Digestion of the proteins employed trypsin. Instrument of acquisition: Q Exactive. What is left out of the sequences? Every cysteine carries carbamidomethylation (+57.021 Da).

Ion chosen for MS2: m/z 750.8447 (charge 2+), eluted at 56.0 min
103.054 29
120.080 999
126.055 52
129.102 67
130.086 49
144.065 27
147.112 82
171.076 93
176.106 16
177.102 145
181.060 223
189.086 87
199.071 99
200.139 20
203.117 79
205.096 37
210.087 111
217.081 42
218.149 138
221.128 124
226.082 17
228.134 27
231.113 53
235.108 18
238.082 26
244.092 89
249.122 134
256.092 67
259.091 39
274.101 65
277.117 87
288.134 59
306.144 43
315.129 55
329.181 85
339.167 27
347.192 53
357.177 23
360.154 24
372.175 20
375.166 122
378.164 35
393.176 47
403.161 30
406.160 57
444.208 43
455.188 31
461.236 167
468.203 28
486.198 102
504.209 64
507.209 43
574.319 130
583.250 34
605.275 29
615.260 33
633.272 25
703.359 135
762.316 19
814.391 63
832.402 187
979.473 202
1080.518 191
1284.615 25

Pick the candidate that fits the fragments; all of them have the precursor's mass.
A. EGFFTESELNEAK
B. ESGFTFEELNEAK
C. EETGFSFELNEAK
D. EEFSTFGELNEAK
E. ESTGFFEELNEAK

B, i.e. ESGFTFEELNEAK. b and y ion matches: 6 for A, 12 for B, 7 for C, 8 for D and 10 for E.

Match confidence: 99%
Marked peaks: 120.080: Imm-F; 129.102: y1-H2O+; 130.086: y1-NH3+; 147.112: y1+; 177.102: internal GF-CO; 189.086: a2+; 199.071: b2-H2O+; 200.139: y2-H2O+; 205.096: internal GF; 217.081: b2+; 218.149: y2+; 221.128: internal FT-CO; 226.082: internal NE-H2O; 228.134: internal LN; 231.113: internal FT-H2O; 244.092: internal NE; 249.122: internal FT; 256.092: b3-H2O+; 259.091: internal EE; 274.101: b3+; 277.117: internal FE; 288.134: internal GFT-H2O; 306.144: internal GFT; 315.129: internal NEA; 329.181: y3-H2O+; 339.167: internal ELN-H2O; 347.192: y3+; 357.177: internal ELN; 360.154: internal TFE-H2O; 372.175: internal EEL; 378.164: internal TFE; 393.176: internal SGFT; 403.161: b4-H2O+; 406.160: internal FEE; 444.208: y4-NH3+; 461.236: y4+; 504.209: b5-H2O+; 507.209: internal TFEE; 574.319: y5+; 703.359: y6+; 814.391: y7-H2O+; 832.402: y7+; 979.473: y8+; 1080.518: y9+; 1284.615: y11+